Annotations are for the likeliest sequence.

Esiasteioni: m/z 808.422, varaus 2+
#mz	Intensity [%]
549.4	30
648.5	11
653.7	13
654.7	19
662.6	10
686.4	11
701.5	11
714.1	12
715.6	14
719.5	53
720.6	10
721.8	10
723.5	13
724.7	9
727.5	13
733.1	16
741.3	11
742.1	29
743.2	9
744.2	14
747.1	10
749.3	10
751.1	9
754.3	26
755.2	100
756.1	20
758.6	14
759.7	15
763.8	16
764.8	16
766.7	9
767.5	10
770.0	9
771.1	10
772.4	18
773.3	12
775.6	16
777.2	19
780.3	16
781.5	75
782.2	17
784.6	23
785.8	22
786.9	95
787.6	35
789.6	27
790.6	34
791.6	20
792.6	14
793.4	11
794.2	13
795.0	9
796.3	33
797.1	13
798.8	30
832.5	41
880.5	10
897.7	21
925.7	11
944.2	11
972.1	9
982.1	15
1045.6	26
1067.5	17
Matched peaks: 549.4 y5, 662.6 y6, 719.5 y7, 720.6 y7 iso1, 832.5 y8, 897.7 b9, 1045.6 y10
First choice: AVEDGVNVIGLTRGTD [confident]
Molecular formula: C67H114N20O26; Calculated monoisotopic mass: 1614.8213 Da; Share of listed intensity explained: 15%; Bond coverage: 5 of 15; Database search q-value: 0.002; Taxon: Bacillus subtilis; Precursor neutral mass: 1614.829 Da; Peptide ends: one end was not made by the enzyme

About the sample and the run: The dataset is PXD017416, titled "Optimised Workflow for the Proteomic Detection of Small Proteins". In terms of species, the sample is from Bacillus subtilis subsp. subtilis str. 168. Recorded for this sample: strain: 168 trp+; material: cells (intracellular proteins); extract: Lys-C digest; method: LTQ Orbitrap Elite, CID. Fragmented using CID. MS2 resolution: low (0.5 m/z tolerance).